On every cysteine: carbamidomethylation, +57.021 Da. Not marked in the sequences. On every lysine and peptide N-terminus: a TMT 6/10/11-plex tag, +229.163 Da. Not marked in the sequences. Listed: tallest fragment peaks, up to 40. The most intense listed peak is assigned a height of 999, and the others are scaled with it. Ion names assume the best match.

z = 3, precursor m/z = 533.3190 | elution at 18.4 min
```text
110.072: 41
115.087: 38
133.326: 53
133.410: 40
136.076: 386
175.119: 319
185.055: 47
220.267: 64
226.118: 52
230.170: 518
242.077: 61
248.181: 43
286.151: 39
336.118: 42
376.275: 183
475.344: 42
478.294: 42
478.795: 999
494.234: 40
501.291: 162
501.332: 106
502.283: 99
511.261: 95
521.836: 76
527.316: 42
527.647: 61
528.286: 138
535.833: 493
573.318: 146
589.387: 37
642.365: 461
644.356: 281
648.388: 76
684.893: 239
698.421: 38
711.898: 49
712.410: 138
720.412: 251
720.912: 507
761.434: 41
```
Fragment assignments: y1 +R at 175.12; y4 +PQQ at 528.29; y6++ +AK at 478.80; b4 at 642.37; b6++ +AK at 535.83; b8++ +PQ at 648.39; y2-NH3 at 286.15; y4-NH3 at 511.26; precursor-H2O+++ at 527.32; precursor-NH3+++ at 527.65; internal-PQ at 226.12; tag ion at 230.17
Best candidate: PSLDAKPQQR
Probability correct: 0.90
Formula: C64[13C]8H122N18[15N]2O20
Error: -0.1 ppm
Share of listed intensity explained: 50%
Backbone bonds with an ion: 4 of 9
Protein match: Chemotaxis protein CheX (DQK91_02295, A0A6P1ZLX0)
Position in protein: 2-11
Precursor neutral mass: 1596.935 Da
Residues whose order the peaks leave open: P1-D4, A5-K6, P7-Q8

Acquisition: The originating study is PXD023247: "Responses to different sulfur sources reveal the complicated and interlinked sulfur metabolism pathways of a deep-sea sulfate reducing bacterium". Source organism: Oceanidesulfovibrio marinus. Sample details: run type: fraction series; strain: CS1; material: cells. enzyme=trypsin. Fragmentation: HCD; instrument: Q Exactive Plus.